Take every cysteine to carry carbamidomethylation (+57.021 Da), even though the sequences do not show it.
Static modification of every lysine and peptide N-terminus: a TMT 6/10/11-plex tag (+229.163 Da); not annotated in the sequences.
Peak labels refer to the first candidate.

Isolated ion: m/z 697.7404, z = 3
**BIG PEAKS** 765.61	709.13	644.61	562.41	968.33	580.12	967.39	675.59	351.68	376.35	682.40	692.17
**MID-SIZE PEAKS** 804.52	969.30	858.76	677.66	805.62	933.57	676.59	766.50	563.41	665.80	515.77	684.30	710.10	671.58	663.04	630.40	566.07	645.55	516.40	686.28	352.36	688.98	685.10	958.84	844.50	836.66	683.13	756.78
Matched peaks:
- b2^2+, 351.68
- y1, 376.35
- b5^2+, 515.77
- y2, 562.41
- y2 isotope, 563.41
- b6^2+, 580.12
- b7^2+, 644.61
- y3, 675.59
- y3 isotope, 676.59
- prec-H2O^3+, 692.17
- b8^2+, 709.13
- b9^2+, 765.61
- y4, 804.52
- y4 isotope, 805.62
- b10^2+, 858.76
- y5, 933.57
Suggested sequence: KDITNQEELWK
Estimated confidence: 0.50
Other contenders: KDITNQEEIWK (confidence 0.50)
Leucine and isoleucine cannot be told apart here.

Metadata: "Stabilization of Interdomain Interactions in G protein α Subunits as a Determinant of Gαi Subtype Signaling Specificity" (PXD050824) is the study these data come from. Sampled organism(s): Homo sapiens. Proteolysis: trypsin. These are CID spectra acquired on Orbitrap Fusion. Low-resolution MS/MS; allow 0.5 m/z on fragment masses.